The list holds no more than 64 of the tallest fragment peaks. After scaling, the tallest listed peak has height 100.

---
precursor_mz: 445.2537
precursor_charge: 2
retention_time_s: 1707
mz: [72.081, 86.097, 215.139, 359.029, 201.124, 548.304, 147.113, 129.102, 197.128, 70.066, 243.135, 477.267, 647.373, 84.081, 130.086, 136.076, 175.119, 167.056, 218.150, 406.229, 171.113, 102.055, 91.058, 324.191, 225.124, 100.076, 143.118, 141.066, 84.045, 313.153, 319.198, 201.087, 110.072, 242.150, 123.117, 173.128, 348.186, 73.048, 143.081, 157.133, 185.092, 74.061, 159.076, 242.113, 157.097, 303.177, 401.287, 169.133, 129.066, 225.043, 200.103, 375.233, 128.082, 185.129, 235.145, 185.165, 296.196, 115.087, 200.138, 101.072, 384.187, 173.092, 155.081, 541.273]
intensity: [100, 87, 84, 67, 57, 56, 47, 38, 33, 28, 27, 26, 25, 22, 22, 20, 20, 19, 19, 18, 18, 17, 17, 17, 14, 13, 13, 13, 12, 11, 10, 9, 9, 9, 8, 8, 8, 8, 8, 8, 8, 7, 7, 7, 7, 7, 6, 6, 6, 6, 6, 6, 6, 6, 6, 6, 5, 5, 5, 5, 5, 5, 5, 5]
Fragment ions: [(147.113, "y1+ +K"), (218.150, "y2+ +A"), (319.198, "y3+ +T"), (406.229, "y4+ +S"), (477.267, "y5+ +A"), (548.304, "y6+ +A"), (647.373, "y7+ +V"), (324.191, "y7++"), (243.135, "b2+ +EL"), (129.102, "y1-H2O+"), (130.086, "y1-NH3+"), (200.138, "y2-H2O+"), (201.124, "y2-NH3+"), (225.124, "b2-H2O+"), (102.055, "a1+"), (215.139, "a2+"), (115.087, "AA-CO internal"), (141.066, "AS-H2O internal"), (143.081, "AA internal"), (143.118, "VA-CO internal"), (155.081, "TA-H2O internal"), (159.076, "AS internal"), (171.113, "VA internal"), (173.092, "TA internal"), (242.150, "VAA internal"), (72.081, "Imm-V"), (74.061, "Imm-T"), (84.045, "Imm-E-H2O"), (84.081, "Imm-K-NH3"), (86.097, "Imm-L/I")]
Top hit: ELVAASTAK
Estimated probability: 0.99
Not ruled out: none
Modified residues: none
Formula: C38H68N10O14
Theoretical neutral mass: 888.4916 Da
Error: +1.3 ppm
Matched intensity: 67%
Bonds covered: 7 of 8
From protein: Signal recognition particle subunit SRP72 (srpa-72, P91240)
Protein's organism: Caenorhabditis elegans
Precursor neutral mass: 888.493 Da
Stretches of unproven order: E1-L2

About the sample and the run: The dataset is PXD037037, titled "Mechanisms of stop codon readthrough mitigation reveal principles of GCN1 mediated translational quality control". Species in the dataset: Caenorhabditis elegans and Homo sapiens. The protease here was trypsin. These are HCD spectra acquired on Q Exactive HF.